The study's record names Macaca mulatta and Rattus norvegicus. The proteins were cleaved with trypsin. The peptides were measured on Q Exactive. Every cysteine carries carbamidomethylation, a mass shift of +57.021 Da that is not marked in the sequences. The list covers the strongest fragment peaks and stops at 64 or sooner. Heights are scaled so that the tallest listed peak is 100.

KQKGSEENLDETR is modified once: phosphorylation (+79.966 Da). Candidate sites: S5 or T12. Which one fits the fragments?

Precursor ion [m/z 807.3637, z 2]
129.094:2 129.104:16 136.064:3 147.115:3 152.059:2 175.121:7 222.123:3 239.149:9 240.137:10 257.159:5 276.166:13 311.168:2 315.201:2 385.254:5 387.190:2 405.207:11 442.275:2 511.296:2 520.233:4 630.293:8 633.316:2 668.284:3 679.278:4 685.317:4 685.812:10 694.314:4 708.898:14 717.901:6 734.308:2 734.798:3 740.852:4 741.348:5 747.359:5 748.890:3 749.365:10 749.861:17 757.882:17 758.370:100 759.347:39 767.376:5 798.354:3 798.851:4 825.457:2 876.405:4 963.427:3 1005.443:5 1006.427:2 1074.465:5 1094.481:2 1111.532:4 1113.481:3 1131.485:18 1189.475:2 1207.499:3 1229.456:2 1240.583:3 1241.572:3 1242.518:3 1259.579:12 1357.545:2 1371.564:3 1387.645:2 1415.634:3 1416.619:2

The peptide is KQKGS(ph)EENLDETR; the site is S5. The ion evidence from y2 at 276.166, y3 at 405.207 and y6 at 747.359 matches a modified S5 and not a modification on T12.

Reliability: very high
Annotated peaks: 239.149 [b2-H2O]; 257.159 [b2]; 276.166 [y2]; 385.254 [b3]; 405.207 [y3]; 442.275 [b4]; 511.296 [b5-H3PO4]; 520.233 [y4]; 630.293 [y11-H3PO4++]; 633.316 [y5]; 679.278 [y11++]; 734.308 [y12-H2O++]; 734.798 [y12-NH3++]; 747.359 [y6]; 758.370 [prec-H3PO4++]; 798.354 [prec-H2O++]; 798.851 [prec-NH3++]; 876.405 [y7]; 1005.443 [y8]; 1074.465 [y9-H3PO4]; 1094.481 [b9]; 1111.532 [b10-H3PO4]; 1131.485 [y10-H3PO4]; 1229.456 [y10]; 1240.583 [b11-H3PO4]; 1259.579 [y11-H3PO4]; 1357.545 [y11]; 1387.645 [y12-H3PO4]